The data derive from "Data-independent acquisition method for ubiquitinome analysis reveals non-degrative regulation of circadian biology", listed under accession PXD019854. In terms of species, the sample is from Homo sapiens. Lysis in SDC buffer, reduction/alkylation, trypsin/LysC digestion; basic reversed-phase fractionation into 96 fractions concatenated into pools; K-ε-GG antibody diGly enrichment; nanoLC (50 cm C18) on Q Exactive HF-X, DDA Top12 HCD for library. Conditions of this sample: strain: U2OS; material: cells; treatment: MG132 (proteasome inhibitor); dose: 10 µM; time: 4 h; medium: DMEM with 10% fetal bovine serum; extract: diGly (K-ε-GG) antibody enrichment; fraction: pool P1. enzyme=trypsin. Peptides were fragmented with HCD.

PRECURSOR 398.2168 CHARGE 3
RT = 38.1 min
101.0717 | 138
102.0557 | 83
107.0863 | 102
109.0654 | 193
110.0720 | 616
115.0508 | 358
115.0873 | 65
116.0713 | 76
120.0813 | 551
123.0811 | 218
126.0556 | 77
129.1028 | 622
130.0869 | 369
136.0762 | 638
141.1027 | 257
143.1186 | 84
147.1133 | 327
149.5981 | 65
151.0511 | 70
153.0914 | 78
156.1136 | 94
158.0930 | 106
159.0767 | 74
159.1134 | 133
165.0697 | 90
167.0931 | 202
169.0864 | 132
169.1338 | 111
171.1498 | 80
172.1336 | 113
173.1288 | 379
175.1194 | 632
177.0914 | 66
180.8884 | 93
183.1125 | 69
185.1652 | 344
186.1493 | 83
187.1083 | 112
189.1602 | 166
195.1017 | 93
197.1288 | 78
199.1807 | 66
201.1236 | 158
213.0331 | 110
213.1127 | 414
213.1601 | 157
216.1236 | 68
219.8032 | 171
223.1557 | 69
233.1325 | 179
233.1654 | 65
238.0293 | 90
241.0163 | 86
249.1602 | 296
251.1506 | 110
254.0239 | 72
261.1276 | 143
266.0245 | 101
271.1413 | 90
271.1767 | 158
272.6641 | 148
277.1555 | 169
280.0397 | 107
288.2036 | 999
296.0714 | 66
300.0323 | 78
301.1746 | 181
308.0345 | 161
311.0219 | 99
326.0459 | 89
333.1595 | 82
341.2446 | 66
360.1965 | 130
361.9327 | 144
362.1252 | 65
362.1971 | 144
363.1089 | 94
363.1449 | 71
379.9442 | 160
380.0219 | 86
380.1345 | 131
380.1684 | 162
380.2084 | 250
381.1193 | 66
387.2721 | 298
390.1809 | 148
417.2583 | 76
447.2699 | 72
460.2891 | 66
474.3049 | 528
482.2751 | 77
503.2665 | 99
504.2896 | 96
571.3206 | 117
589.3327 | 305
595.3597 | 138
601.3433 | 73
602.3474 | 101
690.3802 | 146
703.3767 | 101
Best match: M(+15.99)K(+114.04)LTDSVLR 99%
Modifications: oxidation on M1 and a diglycine remnant of ubiquitin on K2
Theoretical neutral mass: 1191.6282 Da
Matched intensity: 21%
Source protein: WD repeat-containing protein 82 (WDR82, Q6UXN9)
Position in protein: 1-9
Taxon: Homo sapiens
Measured neutral mass: 1191.629 Da
Residues the ladder does not order: M1-K2
Peak assignments: 158.0930 = y1-NH3, 175.1194 = y1, 271.1767 = y2-NH3, 288.2036 = y2, 387.2721 = y3, 390.1809 = b2, 474.3049 = y4, 503.2665 = b3, 571.3206 = y5-H2O, 589.3327 = y5, 690.3802 = y6